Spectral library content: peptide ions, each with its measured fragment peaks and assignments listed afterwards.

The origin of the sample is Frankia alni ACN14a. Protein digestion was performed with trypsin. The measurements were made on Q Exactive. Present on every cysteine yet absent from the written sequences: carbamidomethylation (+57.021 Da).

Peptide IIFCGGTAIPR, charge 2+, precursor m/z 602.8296
	1091.56 / 7 y10
	1049.53 / 5
	978.48 / 97 y9
	960.48 / 2 y9-H2O
	945.47 / 1
	944.47 / 1
	863.47 / 4
	845.41 / 1
	831.41 / 60 y8
	814.39 / 1 y8-NH3
	813.40 / 2 y8-H2O
	789.43 / 1
	749.43 / 2
	731.36 / 1 b7-H2O
	730.37 / 3
	723.41 / 2
	707.32 / 2
	689.31 / 2
	671.38 / 81 y7
	664.37 / 1
	653.37 / 3 y7-H2O
	635.39 / 1
	614.36 / 16 y6
	610.33 / 5
	576.22 / 3
	564.35 / 3
	560.25 / 2
	557.34 / 7 y5
	489.74 / 4 y9++
	472.23 / 3
	456.29 / 9 y4
	429.15 / 1
	421.19 / 1 IFC internal
	416.21 / 12 y8++
	407.20 / 6 y8-H2O++
	401.29 / 1
	391.27 / 1
	385.26 / 6 y3
	374.24 / 5 b3
	358.12 / 1
	341.14 / 1
	329.22 / 3
	308.11 / 15 FC internal
	291.08 / 6
	288.20 / 1
	287.14 / 3 GGTA internal
	280.11 / 6 FC-CO internal
	275.08 / 2 CGG internal
	274.12 / 5
	272.17 / 33 y2
	261.16 / 5 IF internal
	255.15 / 7 y2-NH3
	233.17 / 9 IF-CO internal
	227.18 / 49 b2
	226.12 / 2
	217.10 / 1
	215.70 / 1
	199.18 / 100 a2
	191.12 / 3
	187.14 / 3
	175.12 / 13 y1
	169.13 / 1
	169.10 / 2
	165.10 / 30
	158.09 / 1 y1-NH3
	155.08 / 9
	147.08 / 1
	141.10 / 2
	136.08 / 1
	133.04 / 4 imm. C(cam)
	129.10 / 5
	127.09 / 7
	120.08 / 39 imm. F
	110.07 / 2
	102.06 / 1
	101.07 / 1
	86.10 / 74 imm. L/I
	84.08 / 1
How sure: almost certain

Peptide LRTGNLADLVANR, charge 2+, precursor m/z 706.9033
	1238.69 / 4 b12
	1214.62 / 34
	1200.59 / 26
	1199.52 / 6
	1157.60 / 9
	1143.62 / 9 y11
	1124.64 / 4 b11
	1087.50 / 40
	1060.56 / 4
	1053.61 / 4 b10
	1042.56 / 5 y10
	1030.48 / 10
	992.46 / 7
	967.01 / 4
	954.54 / 5 b9
	931.51 / 10
	915.45 / 100
	906.43 / 4
	898.46 / 9
	860.46 / 10
	856.41 / 4
	855.40 / 9
	841.45 / 30 b8
	838.47 / 4
	824.41 / 5
	820.33 / 8
	818.40 / 7
	781.43 / 7
	758.41 / 5 y7
	747.38 / 12
	720.35 / 18
	716.91 / 6
	703.37 / 23
	698.40 / 16 precursor-NH3++
	697.90 / 9 precursor-H2O++
	689.87 / 4
	687.38 / 5 y6
	685.39 / 4
	684.89 / 4
	681.38 / 8
	671.86 / 10
	619.30 / 20
	616.34 / 4
	600.80 / 4
	593.30 / 59
	588.31 / 4
	579.30 / 5
	572.35 / 30 y5
	558.23 / 6
	548.26 / 12
	498.30 / 4
	496.73 / 8
	491.24 / 4
	490.28 / 4
	487.31 / 10
	458.23 / 28
	449.73 / 5
	449.23 / 3
	416.26 / 3
	399.22 / 8
	360.20 / 3 y3
	326.24 / 4
	317.19 / 7
	301.13 / 5
	286.14 / 19
	284.13 / 3
	272.13 / 5 y2-NH3
	270.19 / 3 b2
	265.09 / 4
	258.11 / 7
	253.17 / 10 b2-NH3
	246.16 / 5
	240.10 / 16
	232.14 / 4
	227.18 / 5
	215.14 / 4
	213.16 / 66
	213.09 / 6
	209.14 / 3
	200.14 / 8
	199.18 / 7
	187.14 / 10
	185.16 / 60
	185.13 / 4
	175.12 / 36 y1
	171.11 / 5
	159.09 / 10
	158.09 / 6 y1-NH3
	157.13 / 7
	155.08 / 4
	143.12 / 3
	136.08 / 7
	130.07 / 8
	129.10 / 29
	129.07 / 5
	120.08 / 4
	112.09 / 5 imm. R-NH3
	110.07 / 22
	104.05 / 3
	101.07 / 4
How sure: almost certain

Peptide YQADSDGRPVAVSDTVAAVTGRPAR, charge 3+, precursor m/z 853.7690
	1461.66 / 34 b14
	1283.66 / 4 y13-NH3
	1259.60 / 11 b12
	1257.68 / 15
	1256.70 / 33
	1202.10 / 14
	1193.10 / 18 b24++
	1179.60 / 8
	1179.09 / 4
	1172.57 / 9
	1160.53 / 4 b11
	1134.60 / 10 y23++
	1126.09 / 35 y23-NH3++
	1117.59 / 3
	1114.08 / 3
	1109.56 / 20
	1109.02 / 17
	1105.07 / 4
	1104.60 / 6
	1100.56 / 4
	1090.56 / 15 y22-NH3++
	1089.49 / 3 b10
	1056.55 / 4
	1033.05 / 12 y21-NH3++
	1003.22 / 14
	1002.55 / 9
	999.53 / 3
	991.49 / 3
	989.52 / 4 y20-NH3++
	980.56 / 4 y10-NH3
	940.53 / 12 y19++
	932.01 / 14 y19-NH3++
	898.53 / 17 y9
	894.39 / 5
	893.37 / 19 b8
	881.50 / 21 y9-NH3
	847.77 / 32 precursor-H2O+++
	844.10 / 3
	842.09 / 11
	839.42 / 23
	839.10 / 16
	833.97 / 53 y17++
	833.09 / 3
	830.43 / 3
	827.49 / 15 y8
	822.38 / 8 b16-H2O++
	818.42 / 4
	810.46 / 19 y8-NH3
	805.40 / 21
	804.90 / 15
	799.41 / 8 y24+++
	782.38 / 4
	781.86 / 12 b15++
	772.85 / 12 b15-H2O++
	757.43 / 4
	757.06 / 3
	756.45 / 12 y7
	747.42 / 14
	743.40 / 4
	739.42 / 11 y7-NH3
	735.90 / 3 y15++
	733.05 / 4 y22+++
	731.85 / 4
	700.39 / 3 y14++
	694.71 / 69
	680.25 / 3 b6
	674.33 / 3
	657.38 / 17 y6
	650.85 / 4 y13++
	640.35 / 19 y6-NH3
	630.31 / 4 b12++
	627.47 / 4
	627.35 / 100
	556.33 / 4 y5
	549.82 / 78 y11++
	539.31 / 8 y5-NH3
	528.26 / 3
	499.30 / 3 y4
	478.20 / 3 b4
	449.76 / 5 y9++
	414.25 / 4 y8++
	363.17 / 5 b3
	343.21 / 20 y3
	329.19 / 2 y6++
	304.16 / 9
	304.12 / 3
	292.13 / 38 b2
	275.10 / 10 b2-NH3
	268.16 / 3 PVA internal
	201.12 / 2 TV internal
	181.10 / 23
How sure: almost certain

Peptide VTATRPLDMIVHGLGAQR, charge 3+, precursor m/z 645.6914
	1197.67 / 43 b11
	1169.68 / 17 a11
	1098.60 / 36 b10
	1070.60 / 12 a10
	1034.54 / 5
	1026.61 / 8
	1009.58 / 7
	985.51 / 43 b9
	943.45 / 6
	924.48 / 5
	922.47 / 6
	918.50 / 14 y17++
	913.52 / 36
	912.46 / 16
	906.48 / 7
	903.46 / 7
	896.50 / 23
	879.47 / 6
	867.98 / 11 y16++
	862.42 / 6
	857.51 / 8
	856.50 / 19
	854.48 / 40 b8
	847.94 / 31
	837.47 / 25 y8
	835.41 / 5
	833.42 / 8
	792.43 / 5
	791.41 / 29
	782.40 / 6
	776.88 / 11
	776.38 / 10
	742.47 / 15
	738.40 / 69 y7
	726.88 / 20
	721.35 / 11
	712.35 / 13
	711.86 / 11
	703.35 / 7
	702.86 / 6
	698.36 / 5
	696.37 / 9 b13++
	689.85 / 6
	679.36 / 5
	678.34 / 15
	676.34 / 10
	668.36 / 7
	667.84 / 13
	667.33 / 9
	663.84 / 5
	654.35 / 6
	640.85 / 15
	628.42 / 13
	626.31 / 10
	625.81 / 10
	611.39 / 7
	607.29 / 5
	601.34 / 100 y6
	549.30 / 11
	547.34 / 22
	544.32 / 16 y5
	541.30 / 7 y10++
	529.31 / 8 b5
	517.78 / 6
	500.36 / 43
	494.28 / 5
	493.26 / 6 b9++
	455.26 / 5
	434.25 / 9
	431.23 / 15
	419.24 / 14 y8++
	387.27 / 37
	369.70 / 57 y7++
	360.16 / 7
	348.20 / 13
	288.20 / 27
	286.15 / 9 y2-NH3
	271.18 / 6
	269.13 / 7
	269.09 / 6
	251.15 / 7
	245.13 / 6 MI internal
	243.13 / 21
	242.15 / 6 LGA internal
	237.13 / 7 VH internal
	235.12 / 26
	217.13 / 11
	215.14 / 25
	201.12 / 9 b2
	201.09 / 6
	197.13 / 9
	195.09 / 7 HG internal
	187.14 / 6
	185.17 / 6
	175.12 / 49 y1
	173.13 / 10 a2
	173.09 / 9 TA internal
	169.13 / 6
	158.09 / 6 y1-NH3
	136.08 / 7
How sure: almost certain

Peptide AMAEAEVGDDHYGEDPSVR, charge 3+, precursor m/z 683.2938
	1445.63 / 3 y13
	1390.53 / 2
	1389.51 / 6
	1388.52 / 11
	1367.57 / 1
	1346.56 / 11 y12
	1317.49 / 3
	1238.52 / 5
	1188.44 / 8
	1174.51 / 4 y10
	1137.48 / 6
	1117.41 / 4
	1099.39 / 1
	1089.44 / 3
	1059.48 / 7 y9
	1050.44 / 6
	993.51 / 6
	988.36 / 6
	974.42 / 3
	936.48 / 3
	935.43 / 7
	924.38 / 8
	923.90 / 11
	923.41 / 18 y17++
	922.43 / 16 y8
	914.38 / 1 y17-H2O++
	904.91 / 7
	889.29 / 6
	888.37 / 5 y16++ 13C
	887.88 / 4 y16++
	887.35 / 1
	879.37 / 4 y16-NH3++
	878.87 / 1 y16-H2O++
	848.39 / 4
	840.87 / 6
	835.44 / 3
	823.36 / 14 y15++
	814.37 / 2
	805.35 / 3
	794.44 / 3
	787.84 / 7 y14++
	778.84 / 4 y14-H2O++
	764.41 / 5
	759.36 / 19 y7
	740.83 / 3
	733.37 / 5
	724.31 / 6
	723.32 / 14 y13++
	717.24 / 2
	677.99 / 14
	673.78 / 12 b13++
	672.31 / 3
	666.38 / 3
	665.40 / 2
	665.29 / 8
	619.76 / 3
	602.22 / 3
	587.76 / 3 y10++
	573.30 / 5 y5
	569.25 / 2
	553.29 / 3
	547.29 / 5
	530.25 / 6 y9++
	525.72 / 3
	468.21 / 7
	458.27 / 100 y4
	432.26 / 5
	429.09 / 10
	424.25 / 3
	403.16 / 3 b4
	401.17 / 5 AEAE internal
	367.18 / 4
	359.03 / 15
	355.07 / 8
	332.13 / 3 MAE internal
	330.13 / 3 EAE internal
	300.15 / 1 AEV internal
	299.06 / 2
	288.20 / 3
	283.14 / 2
	274.12 / 9 b3
	272.12 / 10 AEA internal
	253.09 / 2 DH internal
	239.09 / 5
	225.04 / 4
	224.14 / 3
	214.15 / 3
	203.08 / 34 b2
	201.12 / 3
	201.09 / 22 AE internal
	197.13 / 3
	196.14 / 4
	183.08 / 2 AE-H2O internal
	178.05 / 3
	177.10 / 4
	175.12 / 12 y1
	175.09 / 45 a2
	173.09 / 8 AE-CO internal
	159.09 / 2
	155.08 / 5
How sure: almost certain

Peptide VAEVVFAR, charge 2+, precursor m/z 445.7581
	791.44 / 6 y7
	720.41 / 17 y6
	702.39 / 2 y6-H2O
	591.36 / 18 y5
	492.29 / 21 y4
	429.09 / 4
	399.23 / 2 b4
	393.22 / 13 y3
	376.20 / 3 y3-NH3
	359.03 / 100
	355.07 / 9
	343.00 / 4
	341.02 / 15
	324.99 / 4
	300.15 / 11 b3
	285.01 / 2
	261.15 / 4
	246.65 / 1 y4++
	246.16 / 4 y2
	229.12 / 2 EV internal
	226.04 / 2
	225.04 / 7
	223.06 / 3
	219.15 / 2
	201.12 / 4 EV-CO internal
	201.09 / 6 AE internal
	199.14 / 2 VV internal
	185.13 / 4
	183.11 / 3
	175.12 / 12 y1
	173.09 / 2 AE-CO internal
	171.11 / 32 b2
	168.06 / 3
	167.06 / 23
	158.09 / 2 y1-NH3
	157.13 / 3
	149.05 / 18
	143.12 / 35 a2
	130.07 / 1
	129.10 / 2
	120.08 / 5 imm. F
	115.09 / 2
	102.06 / 6 imm. E
	91.06 / 18
	86.10 / 11
	84.05 / 3 imm. E-H2O
	73.05 / 22
	72.08 / 54 imm. V
	70.07 / 5
How sure: almost certain